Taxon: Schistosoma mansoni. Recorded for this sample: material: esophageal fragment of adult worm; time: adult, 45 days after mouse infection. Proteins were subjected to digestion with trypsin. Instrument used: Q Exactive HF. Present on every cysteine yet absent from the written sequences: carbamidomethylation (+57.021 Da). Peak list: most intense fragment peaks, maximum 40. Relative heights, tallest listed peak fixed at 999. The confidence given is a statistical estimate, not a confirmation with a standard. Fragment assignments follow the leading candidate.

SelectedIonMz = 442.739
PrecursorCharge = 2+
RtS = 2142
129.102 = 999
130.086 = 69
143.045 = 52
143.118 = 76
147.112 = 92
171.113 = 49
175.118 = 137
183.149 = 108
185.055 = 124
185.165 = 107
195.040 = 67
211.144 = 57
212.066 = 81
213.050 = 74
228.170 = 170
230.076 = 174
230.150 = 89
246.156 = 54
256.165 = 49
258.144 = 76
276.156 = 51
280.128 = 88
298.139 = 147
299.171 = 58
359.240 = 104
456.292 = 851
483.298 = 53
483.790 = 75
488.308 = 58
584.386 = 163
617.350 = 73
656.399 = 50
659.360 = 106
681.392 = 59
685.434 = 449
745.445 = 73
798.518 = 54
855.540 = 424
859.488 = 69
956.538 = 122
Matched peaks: y1 175.118, y2 246.156, y3 359.240, y5 659.360
Likeliest peptide: QPNWIAR (good)
Modifications: none | Precursor neutral mass: 883.463 Da | Order taken from the database: Q1-P2, N3-W4